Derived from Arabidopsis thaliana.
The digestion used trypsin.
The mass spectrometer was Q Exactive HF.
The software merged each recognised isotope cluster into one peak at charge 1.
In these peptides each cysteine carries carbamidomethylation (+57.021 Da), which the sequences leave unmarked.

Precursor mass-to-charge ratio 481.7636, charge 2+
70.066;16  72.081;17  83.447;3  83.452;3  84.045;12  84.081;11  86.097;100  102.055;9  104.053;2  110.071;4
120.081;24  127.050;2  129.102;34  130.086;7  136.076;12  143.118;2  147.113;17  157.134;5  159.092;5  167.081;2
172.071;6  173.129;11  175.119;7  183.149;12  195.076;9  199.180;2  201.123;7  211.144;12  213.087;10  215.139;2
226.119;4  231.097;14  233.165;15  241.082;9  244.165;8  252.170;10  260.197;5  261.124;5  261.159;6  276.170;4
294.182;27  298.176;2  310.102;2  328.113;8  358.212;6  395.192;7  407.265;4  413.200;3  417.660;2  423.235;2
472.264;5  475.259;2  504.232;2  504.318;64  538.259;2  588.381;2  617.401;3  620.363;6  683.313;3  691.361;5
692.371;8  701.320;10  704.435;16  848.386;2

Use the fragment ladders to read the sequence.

Since the precursor at m/z 481.7636 has charge 2+, its neutral mass is 961.513 Da.

From a start of water plus a proton (19.018), the y ions read from the C-terminal end:
y1 147.113: +128.095 = K
y2 294.182: +147.069 = F
y3 407.265: +113.083 = L/I
y4 504.318: +97.053 = P
y5 617.401: +113.083 = L/I
y6 704.435: +87.034 = S
Last y ion to MH+: 258.08 = a gap consistent with E + E

The steps fix [258.08]SLPLFK, where a mass stands for residues that they leave open. L = Leu or Ile.

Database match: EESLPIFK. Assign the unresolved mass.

The gap of 258.08 is EE, calculated 258.085.
Its calculated mass is 961.512 Da, and the precursor gives 961.513.

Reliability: 99%
Fragment matches: 70.07 P immonium | 84.05 E-18 immonium | 84.08 K-17 immonium | 86.10 L/I immonium | 102.06 a1 | 120.08 F immonium | 129.10 y1-18 | 130.09 y1-17 | 147.11 y1 | 173.13 int SL-28 | 183.15 int LP-28 | 201.12 int SL | 211.14 int LP | 231.10 a2 | 233.17 int IF-28 | 241.08 b2-18 | 261.16 int IF | 276.17 y2-18 | 294.18 y2 | 298.18 int SLP | 328.11 b3-18 | 358.21 int PIF | 407.27 y3 | 504.32 y4 | 617.40 y5 | 704.44 y6